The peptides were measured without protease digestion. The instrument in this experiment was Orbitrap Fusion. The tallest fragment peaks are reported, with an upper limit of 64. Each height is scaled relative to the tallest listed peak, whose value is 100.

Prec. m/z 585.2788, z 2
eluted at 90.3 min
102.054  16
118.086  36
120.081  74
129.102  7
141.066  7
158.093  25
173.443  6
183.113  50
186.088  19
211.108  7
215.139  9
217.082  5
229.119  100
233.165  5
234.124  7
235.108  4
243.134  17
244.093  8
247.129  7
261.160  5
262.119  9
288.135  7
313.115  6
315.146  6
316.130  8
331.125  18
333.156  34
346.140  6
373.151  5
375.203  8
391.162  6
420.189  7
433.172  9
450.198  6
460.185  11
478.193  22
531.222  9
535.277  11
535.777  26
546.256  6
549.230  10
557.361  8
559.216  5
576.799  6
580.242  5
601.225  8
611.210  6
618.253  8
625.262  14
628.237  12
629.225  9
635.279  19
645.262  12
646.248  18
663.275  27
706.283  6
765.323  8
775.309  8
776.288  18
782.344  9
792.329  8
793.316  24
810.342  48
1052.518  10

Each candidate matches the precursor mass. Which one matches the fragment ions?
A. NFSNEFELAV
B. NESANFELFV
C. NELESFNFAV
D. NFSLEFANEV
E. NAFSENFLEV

Which one? E, NAFSENFLEV. b and y ions matched in the spectrum: 2 for A, 5 for B, 2 for C, 3 for D and 8 for E.

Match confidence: very strong, 99%
Peak labels: 118.09 -> y1 | 247.13 -> y2 | 186.09 -> b2 | 333.16 -> b3 | 420.19 -> b4 | 549.23 -> b5 | 663.28 -> b6 | 810.34 -> b7 | 229.12 -> y2-H2O | 315.15 -> b3-H2O | 316.13 -> b3-NH3 | 531.22 -> b5-H2O | 645.26 -> b6-H2O | 646.25 -> b6-NH3 | 792.33 -> b7-H2O | 793.32 -> b7-NH3 | 158.09 -> a2 | 635.28 -> a6 | 782.34 -> a7 | 215.14 -> internal LE-CO | 217.08 -> internal SE | 233.17 -> internal FL-CO | 234.12 -> internal NF-CO | 235.11 -> internal FS | 243.13 -> internal LE | 244.09 -> internal EN | 261.16 -> internal FL | 262.12 -> internal NF | 313.12 -> internal SEN-H2O | 331.13 -> internal SEN | 373.15 -> internal ENF-H2O | 375.20 -> internal NFL | 391.16 -> internal ENF | 478.19 -> internal FSEN | 102.05 -> imm(E) | 120.08 -> imm(F)